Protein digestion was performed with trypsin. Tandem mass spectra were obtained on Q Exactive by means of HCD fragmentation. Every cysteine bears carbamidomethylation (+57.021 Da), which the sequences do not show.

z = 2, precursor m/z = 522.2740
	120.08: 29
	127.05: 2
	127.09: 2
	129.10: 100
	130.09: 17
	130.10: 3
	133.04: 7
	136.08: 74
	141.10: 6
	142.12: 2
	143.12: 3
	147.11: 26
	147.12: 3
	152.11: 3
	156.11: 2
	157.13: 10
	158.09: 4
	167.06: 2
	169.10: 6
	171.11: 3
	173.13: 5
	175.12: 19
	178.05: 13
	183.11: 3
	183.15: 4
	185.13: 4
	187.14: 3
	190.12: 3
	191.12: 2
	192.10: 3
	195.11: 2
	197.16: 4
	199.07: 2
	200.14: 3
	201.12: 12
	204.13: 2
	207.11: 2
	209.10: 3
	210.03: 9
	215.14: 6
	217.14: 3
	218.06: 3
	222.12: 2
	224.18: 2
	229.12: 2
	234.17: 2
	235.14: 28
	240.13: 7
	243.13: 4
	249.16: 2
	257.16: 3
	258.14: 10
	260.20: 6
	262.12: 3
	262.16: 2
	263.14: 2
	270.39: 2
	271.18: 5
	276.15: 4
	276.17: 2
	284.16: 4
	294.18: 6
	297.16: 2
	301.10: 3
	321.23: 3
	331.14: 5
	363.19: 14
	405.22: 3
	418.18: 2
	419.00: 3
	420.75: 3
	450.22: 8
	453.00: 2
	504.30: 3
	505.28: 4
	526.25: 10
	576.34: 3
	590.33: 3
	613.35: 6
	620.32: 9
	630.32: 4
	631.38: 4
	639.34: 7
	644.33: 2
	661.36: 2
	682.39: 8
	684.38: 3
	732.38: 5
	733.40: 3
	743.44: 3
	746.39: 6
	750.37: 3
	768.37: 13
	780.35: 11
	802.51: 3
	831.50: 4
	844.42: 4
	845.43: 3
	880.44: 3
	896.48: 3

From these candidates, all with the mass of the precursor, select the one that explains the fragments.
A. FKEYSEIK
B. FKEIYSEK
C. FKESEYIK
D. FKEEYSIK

B
Number of matched b and y ions: 7 for A, 9 for B, 7 for C and 7 for D.

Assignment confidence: 99%
Marked peaks: 120.08 -> imm. F | 129.10 -> y1-H2O+ | 130.09 -> y1-NH3+ | 136.08 -> imm. Y | 147.11 -> y1+ | 258.14 -> y2-H2O+ | 276.15 -> y2+ | 276.17 -> b2+ | 363.19 -> y3+ | 405.22 -> b3+ | 526.25 -> y4+ | 639.34 -> y5+ | 750.37 -> b6-H2O+ | 768.37 -> y6+ | 896.48 -> y7+